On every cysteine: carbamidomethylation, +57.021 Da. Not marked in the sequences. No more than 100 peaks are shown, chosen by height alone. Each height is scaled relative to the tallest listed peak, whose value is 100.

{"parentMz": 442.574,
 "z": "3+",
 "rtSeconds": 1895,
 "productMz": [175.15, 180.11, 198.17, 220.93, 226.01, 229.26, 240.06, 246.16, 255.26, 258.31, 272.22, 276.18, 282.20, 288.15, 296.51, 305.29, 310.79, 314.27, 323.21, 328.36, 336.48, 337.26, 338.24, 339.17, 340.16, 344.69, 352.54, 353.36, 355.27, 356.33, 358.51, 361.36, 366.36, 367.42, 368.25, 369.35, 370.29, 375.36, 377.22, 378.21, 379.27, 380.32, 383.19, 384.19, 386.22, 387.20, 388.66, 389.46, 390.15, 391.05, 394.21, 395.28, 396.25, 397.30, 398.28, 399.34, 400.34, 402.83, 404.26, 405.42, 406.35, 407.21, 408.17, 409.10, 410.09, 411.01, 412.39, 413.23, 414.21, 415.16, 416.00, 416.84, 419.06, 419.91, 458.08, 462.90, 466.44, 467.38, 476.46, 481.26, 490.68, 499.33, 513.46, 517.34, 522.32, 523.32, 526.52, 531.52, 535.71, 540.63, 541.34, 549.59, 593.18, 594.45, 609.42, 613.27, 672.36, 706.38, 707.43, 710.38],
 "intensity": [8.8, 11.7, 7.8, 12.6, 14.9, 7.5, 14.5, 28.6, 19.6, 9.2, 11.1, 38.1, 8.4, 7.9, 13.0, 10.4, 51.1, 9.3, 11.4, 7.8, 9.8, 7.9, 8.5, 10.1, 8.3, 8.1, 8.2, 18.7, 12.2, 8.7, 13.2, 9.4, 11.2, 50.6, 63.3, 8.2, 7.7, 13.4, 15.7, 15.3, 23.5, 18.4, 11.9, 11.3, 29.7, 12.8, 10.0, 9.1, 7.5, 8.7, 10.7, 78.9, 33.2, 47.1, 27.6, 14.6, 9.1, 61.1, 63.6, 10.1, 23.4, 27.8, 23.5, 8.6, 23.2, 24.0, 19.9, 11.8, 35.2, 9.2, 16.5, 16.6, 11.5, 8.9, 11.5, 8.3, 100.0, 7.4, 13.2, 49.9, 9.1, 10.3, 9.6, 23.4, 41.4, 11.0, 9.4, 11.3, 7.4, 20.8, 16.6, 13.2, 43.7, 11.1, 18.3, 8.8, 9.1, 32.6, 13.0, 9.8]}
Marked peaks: 175.15 = y1, 246.16 = y2, 522.32 = y4, 593.18 = y5, 706.38 = y6, 466.44 = y8^2+, 395.28 = b3, 198.17 = b3^2+, 310.79 = b5^2+, 367.42 = b6^2+, 402.83 = b7^2+, 476.46 = b8^2+, 229.26 = y2-NH3, 288.15 = y5-H2O^2+, 523.32 = y4 M+1, 707.43 = y6 M+1
Call: TRHPQLAFEAR, probability 0.99
Modifications: none
Matched intensity: 29%
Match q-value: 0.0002

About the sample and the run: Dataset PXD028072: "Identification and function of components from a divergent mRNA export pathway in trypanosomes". Sample source (organism): Trypanosoma cruzi Dm28c. The sample: strain: Dm28c; genotype: wild type. The enzyme used for digestion was trypsin. Instrument: LTQ Orbitrap XL ETD. Fragment masses are of low resolution, good to about 0.5 m/z.